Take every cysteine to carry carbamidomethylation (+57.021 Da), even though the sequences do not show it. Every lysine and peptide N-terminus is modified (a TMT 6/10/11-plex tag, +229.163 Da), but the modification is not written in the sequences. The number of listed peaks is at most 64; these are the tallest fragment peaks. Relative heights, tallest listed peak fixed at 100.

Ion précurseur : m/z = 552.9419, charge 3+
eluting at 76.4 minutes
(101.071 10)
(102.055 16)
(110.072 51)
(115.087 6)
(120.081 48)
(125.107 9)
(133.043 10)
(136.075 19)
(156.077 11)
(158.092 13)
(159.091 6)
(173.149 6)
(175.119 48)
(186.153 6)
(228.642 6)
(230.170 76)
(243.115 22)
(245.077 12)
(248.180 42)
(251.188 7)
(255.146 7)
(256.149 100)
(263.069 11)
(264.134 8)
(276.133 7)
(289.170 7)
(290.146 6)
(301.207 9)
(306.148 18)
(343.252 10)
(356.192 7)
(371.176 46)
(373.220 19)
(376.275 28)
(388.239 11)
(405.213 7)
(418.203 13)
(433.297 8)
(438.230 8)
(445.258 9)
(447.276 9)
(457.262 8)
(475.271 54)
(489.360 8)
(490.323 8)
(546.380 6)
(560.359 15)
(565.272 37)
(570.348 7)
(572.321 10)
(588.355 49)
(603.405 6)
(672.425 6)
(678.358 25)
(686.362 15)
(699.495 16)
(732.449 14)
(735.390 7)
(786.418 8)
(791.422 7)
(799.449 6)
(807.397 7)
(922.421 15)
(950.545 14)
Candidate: ASSIM[Oxidation]DELFQDR
P(correct): 0.99
Formula: C67[13C]4H114N17[15N]O25S
Calculated mass: 1655.8028 Da
Error: +0.7 ppm
Bonds covered: 11 of 11
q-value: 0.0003
Neutral mass: 1655.804 Da
Peak labels: 101.071 imm(Q), 102.055 imm(E), 120.081 imm(F), 158.092 y1-NH3, 175.119 y1, 230.170 cleaved tag, 290.146 y2, 301.207 b1, 388.239 b2, 418.203 y3, 447.276 a3, 457.262 b3-H2O, 475.271 b3, 560.359 a4, 565.272 y4, 570.348 b4-H2O, 588.355 b4, 678.358 y5, 735.390 b5, 786.418 b6-CH4SO, 807.397 y6, 922.421 y7

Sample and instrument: The sample analysed here came from Canis lupus familiaris. The study profiles cerebrospinal fluid proteins in dogs with intervertebral disc herniation and in healthy control dogs, to find disease-related proteins and pathways. Nine affected and six healthy dogs were labelled with TMT 10-plex across two multiplexed experiments, each including a pooled internal standard. Metabolomics was done separately. Sample conditions: material: cerebrospinal fluid; multiplexed groups: intervertebral disc herniation and healthy control, with pooled internal standard. The protease used was trypsin. Mass spectrometer used: Q Exactive Plus.